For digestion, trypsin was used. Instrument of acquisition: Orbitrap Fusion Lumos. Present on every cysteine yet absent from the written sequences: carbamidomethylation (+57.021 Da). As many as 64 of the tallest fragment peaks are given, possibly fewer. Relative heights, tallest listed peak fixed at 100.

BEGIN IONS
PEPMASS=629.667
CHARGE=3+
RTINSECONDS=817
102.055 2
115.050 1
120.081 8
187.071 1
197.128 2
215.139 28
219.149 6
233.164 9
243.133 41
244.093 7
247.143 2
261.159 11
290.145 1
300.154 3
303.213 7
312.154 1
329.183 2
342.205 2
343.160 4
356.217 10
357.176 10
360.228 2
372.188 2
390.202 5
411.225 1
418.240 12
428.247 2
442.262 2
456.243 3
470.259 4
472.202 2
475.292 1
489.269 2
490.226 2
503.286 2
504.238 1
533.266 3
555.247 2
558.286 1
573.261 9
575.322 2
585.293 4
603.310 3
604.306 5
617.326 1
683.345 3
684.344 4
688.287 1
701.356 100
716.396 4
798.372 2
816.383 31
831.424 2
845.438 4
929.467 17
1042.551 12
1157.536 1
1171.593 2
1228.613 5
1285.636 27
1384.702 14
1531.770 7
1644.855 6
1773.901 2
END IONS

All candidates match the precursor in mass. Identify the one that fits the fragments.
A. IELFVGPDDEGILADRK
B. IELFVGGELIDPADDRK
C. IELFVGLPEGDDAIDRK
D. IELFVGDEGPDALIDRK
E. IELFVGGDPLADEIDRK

It is B, IELFVGGELIDPADDRK. b and y ion matches: 12 for A, 20 for B, 11 for C, 11 for D and 14 for E.

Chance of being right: 0.99
Peak labels: {"701.356": "y6", "243.133": "b2", "816.383": "y7", "215.139": "a2", "1285.636": "y12", "929.467": "y8", "1384.702": "y13", "418.240": "y3", "1042.551": "y9", "261.159": "internal LF", "357.176": "internal GGEL", "356.217": "b3", "233.164": "internal LF-CO", "120.081": "immonium F", "1531.770": "y14", "244.093": "internal GGE", "303.213": "y2", "219.149": "internal FV-CO", "1644.855": "y15", "390.202": "internal ELF", "604.306": "y5", "1228.613": "y11", "845.438": "b8", "343.160": "internal VGGE", "716.396": "b7", "533.266": "y4", "683.345": "y6-H2O", "300.154": "internal GEL", "1171.593": "y10", "489.269": "internal ELFV", "247.143": "internal FV", "555.247": "internal PADDR", "503.286": "b4", "1773.901": "y16", "360.228": "internal LFV", "342.205": "internal LID", "102.055": "immonium E", "372.188": "internal ELF-H2O", "798.372": "y7-H2O", "115.050": "internal GG", "475.292": "a4", "187.071": "internal GE"}